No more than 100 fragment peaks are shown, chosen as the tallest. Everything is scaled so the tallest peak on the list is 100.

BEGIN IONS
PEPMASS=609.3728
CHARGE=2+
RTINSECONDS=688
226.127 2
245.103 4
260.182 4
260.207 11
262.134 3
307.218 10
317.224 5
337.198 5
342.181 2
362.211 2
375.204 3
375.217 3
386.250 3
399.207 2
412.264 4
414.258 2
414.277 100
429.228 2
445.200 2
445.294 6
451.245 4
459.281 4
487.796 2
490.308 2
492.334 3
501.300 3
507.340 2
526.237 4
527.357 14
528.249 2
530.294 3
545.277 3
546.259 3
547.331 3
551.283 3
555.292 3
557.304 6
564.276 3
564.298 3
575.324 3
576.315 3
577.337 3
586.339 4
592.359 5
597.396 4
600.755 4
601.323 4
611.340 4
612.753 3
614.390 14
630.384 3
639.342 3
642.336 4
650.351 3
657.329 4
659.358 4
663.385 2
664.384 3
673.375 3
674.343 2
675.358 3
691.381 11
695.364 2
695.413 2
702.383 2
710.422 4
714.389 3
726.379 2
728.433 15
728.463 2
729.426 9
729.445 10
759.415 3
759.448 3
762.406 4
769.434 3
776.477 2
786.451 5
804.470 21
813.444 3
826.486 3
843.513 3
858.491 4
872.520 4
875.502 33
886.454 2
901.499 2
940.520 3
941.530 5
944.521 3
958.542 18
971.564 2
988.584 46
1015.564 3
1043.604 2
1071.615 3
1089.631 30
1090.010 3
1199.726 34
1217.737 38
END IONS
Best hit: KTLFNSLPGLK
Match probability: 99%
Other possibilities: nothing close
PTMs: none | Elemental formula: C57H96N14O15 | Error: +10.7 ppm | Explained intensity: 57% | Cleavages seen: 10 of 10 | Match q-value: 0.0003 | Order not fixed by the main ion series: none
Labelled peaks:
y4	414.277
y9	988.584
precursor	1217.737
y8	875.502
y10	1089.631
b7	804.470
b9	958.542
y7	728.433
y5	527.357
y6	614.390
b6	691.381
y3	317.224
b7-18	786.451
b5-18	586.339
y7-18	710.422
int(LFN)	375.204
b6-18	673.375
b9-18	940.520
b10	1071.615
b8	901.499
y9-17	971.564
b4	490.308
a6	663.385
int(TLF)	362.211
b6-17	674.343

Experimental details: The peptides come from proteins digested with trypsin.